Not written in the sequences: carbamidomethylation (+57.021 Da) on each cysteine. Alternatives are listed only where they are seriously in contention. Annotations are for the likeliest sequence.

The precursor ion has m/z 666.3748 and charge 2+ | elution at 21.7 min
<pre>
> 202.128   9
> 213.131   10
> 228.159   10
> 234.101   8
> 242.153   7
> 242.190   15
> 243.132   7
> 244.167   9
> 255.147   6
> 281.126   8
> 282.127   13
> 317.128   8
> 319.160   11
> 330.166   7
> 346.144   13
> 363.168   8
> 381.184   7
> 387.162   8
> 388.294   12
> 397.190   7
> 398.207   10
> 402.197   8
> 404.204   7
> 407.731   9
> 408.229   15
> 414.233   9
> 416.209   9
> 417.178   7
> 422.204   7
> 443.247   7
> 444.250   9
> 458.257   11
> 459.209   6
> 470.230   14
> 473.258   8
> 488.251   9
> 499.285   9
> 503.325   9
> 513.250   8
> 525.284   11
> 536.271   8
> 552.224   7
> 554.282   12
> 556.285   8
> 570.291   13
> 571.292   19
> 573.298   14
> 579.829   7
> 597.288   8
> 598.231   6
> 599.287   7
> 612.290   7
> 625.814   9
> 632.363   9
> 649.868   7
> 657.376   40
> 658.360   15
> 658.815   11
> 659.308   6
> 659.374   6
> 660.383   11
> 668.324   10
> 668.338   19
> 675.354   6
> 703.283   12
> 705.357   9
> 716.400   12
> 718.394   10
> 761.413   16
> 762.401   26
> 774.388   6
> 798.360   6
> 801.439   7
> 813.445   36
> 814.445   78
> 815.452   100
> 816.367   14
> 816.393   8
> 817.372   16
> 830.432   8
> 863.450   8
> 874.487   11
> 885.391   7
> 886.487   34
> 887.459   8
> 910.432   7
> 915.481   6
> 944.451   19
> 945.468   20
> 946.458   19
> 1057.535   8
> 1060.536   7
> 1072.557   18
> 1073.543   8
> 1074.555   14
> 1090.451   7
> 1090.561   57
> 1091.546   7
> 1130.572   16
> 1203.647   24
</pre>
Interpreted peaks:
388.29,y3 +LKK
503.33,y4 +D
632.36,y5 +E
761.41,y6 +E
874.49,y7 +L
1090.56,y9 +SE
1203.65,y10 +I
242.19,b2 +KI
458.26,b4 +SE
944.45,b8
1057.54,b9 +L
1072.56,y9-H2O
1073.54,y9-NH3
657.38,parent-H2O++
Possible identities:
1) KISELEEDLKK: near certain
Mods: none; Molecular formula: C58H102N14O21; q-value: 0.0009; Neutral mass: 1330.735 Da; Stretches of unproven order: S3-E4

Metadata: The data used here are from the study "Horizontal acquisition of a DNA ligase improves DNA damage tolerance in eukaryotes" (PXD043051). This sample is of Adineta vaga origin. The sample: material: whole animal soluble protein extract. Proteins were digested with trypsin. Acquired on timsTOF Pro.